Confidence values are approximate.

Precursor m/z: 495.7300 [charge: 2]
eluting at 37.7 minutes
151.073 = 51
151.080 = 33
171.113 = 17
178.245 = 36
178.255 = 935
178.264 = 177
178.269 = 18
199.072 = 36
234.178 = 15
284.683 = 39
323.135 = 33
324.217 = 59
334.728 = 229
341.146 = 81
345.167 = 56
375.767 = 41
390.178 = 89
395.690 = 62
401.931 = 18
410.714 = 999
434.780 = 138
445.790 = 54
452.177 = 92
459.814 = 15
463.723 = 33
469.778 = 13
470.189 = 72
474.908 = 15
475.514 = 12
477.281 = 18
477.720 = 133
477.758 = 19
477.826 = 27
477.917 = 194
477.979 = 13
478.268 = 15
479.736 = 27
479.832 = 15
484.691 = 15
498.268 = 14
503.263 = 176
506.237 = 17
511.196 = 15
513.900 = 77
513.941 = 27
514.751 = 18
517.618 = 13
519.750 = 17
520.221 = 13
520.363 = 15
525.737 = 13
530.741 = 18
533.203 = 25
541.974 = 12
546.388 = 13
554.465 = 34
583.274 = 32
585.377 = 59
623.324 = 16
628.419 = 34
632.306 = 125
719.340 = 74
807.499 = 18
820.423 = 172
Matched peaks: 390.18 (y_3), 503.26 (y_4), 632.31 (y_5), 719.34 (y_6), 395.69 (y_7^2), 341.15 (b_4-H2O), 470.19 (b_5-H2O), 583.27 (b_6-H2O)
Ranked matches: {"EAASELHSF": "probable"}
Elemental formula: C43H63N11O16
Mass error: +0.0 ppm
Intensity explained: 14%
Backbone bonds with an ion: 5 of 8
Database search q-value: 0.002
Species: Homo sapiens

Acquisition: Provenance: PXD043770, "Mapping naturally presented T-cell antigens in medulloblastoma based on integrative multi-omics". The sample was sourced from Homo sapiens. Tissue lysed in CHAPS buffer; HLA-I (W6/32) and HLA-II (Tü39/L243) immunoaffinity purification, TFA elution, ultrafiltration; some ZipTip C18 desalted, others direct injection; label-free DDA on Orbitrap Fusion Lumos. Sample conditions: material: brain tumor tissue; clinical group: medulloblastoma; extract: HLA class I immunoprecipitation (W6/32). Prep note: protease digestion skipped. Which instrument and fragmentation? Orbitrap Fusion Lumos and CID.